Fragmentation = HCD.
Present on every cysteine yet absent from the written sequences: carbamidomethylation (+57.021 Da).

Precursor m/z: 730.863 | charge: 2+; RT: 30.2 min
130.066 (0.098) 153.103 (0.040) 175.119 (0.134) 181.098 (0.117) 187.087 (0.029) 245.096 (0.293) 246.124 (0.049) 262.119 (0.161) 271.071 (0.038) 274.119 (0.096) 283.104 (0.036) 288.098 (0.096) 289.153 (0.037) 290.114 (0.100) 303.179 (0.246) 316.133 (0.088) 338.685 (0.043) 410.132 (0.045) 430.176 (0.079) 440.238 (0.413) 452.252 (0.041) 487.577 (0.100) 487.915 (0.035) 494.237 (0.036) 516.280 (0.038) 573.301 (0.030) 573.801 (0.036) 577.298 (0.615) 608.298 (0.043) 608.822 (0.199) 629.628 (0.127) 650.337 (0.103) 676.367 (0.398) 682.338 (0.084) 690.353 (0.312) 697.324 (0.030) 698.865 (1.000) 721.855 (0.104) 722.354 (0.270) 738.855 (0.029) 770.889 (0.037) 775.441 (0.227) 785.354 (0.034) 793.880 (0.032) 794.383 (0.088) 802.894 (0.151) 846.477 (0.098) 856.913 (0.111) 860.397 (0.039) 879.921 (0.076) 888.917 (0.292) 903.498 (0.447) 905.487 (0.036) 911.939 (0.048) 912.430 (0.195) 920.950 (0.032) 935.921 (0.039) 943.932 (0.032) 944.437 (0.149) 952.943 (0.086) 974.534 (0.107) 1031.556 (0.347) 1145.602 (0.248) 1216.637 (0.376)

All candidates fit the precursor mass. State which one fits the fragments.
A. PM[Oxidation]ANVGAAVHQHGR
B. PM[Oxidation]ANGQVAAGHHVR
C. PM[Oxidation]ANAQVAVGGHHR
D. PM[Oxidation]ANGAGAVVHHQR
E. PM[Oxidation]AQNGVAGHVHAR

Answer: D

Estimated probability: 99%
Fragment ions: 175.119 -> y1 +R | 303.179 -> y2 +Q | 440.238 -> y3 +H | 577.298 -> y4 +H | 676.367 -> y5 +V | 775.441 -> y6 +V | 846.477 -> y7 +A | 903.498 -> y8 +G | 452.252 -> y8^2+ | 974.534 -> y9 +A | 1031.556 -> y10 +G | 516.280 -> y10^2+ | 1145.602 -> y11 +N | 573.301 -> y11^2+ | 1216.637 -> y12 +A | 608.822 -> y12^2+ | 682.338 -> y13^2+ +M[Oxidation] | 245.096 -> b2 +PM[Oxidation] | 316.133 -> b3 +A | 430.176 -> b4 +N | 650.337 -> y13-64^2+ | 181.098 -> b2-64 | 494.237 -> b6-64 | 698.865 -> precursor-64^2+ | 721.855 -> precursor-18^2+ | 722.354 -> precursor-17^2+ | 573.801 -> y11^2+ isotope